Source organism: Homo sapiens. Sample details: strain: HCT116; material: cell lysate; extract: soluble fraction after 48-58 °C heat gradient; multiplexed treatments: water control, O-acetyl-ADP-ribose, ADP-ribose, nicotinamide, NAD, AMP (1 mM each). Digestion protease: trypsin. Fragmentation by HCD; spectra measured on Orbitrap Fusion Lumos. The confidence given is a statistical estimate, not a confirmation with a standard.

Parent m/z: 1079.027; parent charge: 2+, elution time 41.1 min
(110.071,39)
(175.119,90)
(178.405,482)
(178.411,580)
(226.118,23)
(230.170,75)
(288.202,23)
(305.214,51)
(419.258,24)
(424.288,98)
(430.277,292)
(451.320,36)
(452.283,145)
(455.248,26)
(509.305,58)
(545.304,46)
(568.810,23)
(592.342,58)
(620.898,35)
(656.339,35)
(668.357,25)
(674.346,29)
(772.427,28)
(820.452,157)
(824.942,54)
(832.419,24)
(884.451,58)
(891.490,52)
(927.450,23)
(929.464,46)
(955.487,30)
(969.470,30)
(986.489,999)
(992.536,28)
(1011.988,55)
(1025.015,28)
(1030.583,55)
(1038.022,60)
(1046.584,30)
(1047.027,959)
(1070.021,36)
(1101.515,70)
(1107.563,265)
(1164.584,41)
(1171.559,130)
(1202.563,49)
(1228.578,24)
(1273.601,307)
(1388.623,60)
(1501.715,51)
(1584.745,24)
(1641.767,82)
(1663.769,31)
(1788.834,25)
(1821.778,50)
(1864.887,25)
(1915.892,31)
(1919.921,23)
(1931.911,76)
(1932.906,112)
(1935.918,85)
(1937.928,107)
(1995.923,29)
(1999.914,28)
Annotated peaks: 175.119: y1+, 288.202: y2+, 430.277: y4+, 545.304: y5+, 674.346: y6+, 832.419: y8+, 929.464: y9+, 986.489: y10+, 1101.515: y11+, 1202.563: y12+, 1273.601: y13+, 1388.623: y14+, 1501.715: y15+, 452.283: b1+, 509.305: b2+, 656.339: b3+, 884.451: b5+, 955.487: b6+, 1171.559: b8+, 1228.578: b9+, 969.470: y10-NH3+, 1584.745: y16-CH4SO+, 1641.767: y17-CH4SO+, 592.342: b3-CH4SO+, 820.452: b5-CH4SO+, 891.490: b6-CH4SO+, 992.536: b7-CH4SO+, 1107.563: b8-CH4SO+, 1164.584: b9-CH4SO+, 1663.769: b14-CH4SO+, 424.288: a1+, 1047.027: precursor-CH4SO++, 1070.021: precursor-H2O++, 305.214: intact tag
Best match: [TMTpro]-FGM[Oxidation]LDATDGPGTEDAALR
ID confidence: near certain, 99%
Mods: a TMTpro tag on the N-terminus and oxidation on M3 | Monoisotopic mass: 2156.0380 Da | Explained intensity: 66% | Cleavages seen: 15 of 17 | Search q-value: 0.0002 | Protein match: Myosin phosphatase Rho-interacting protein (MPRIP, Q6WCQ1) | Residues: 596-613 | Protein's organism: Homo sapiens | Residues whose order the peaks leave open: G11-T12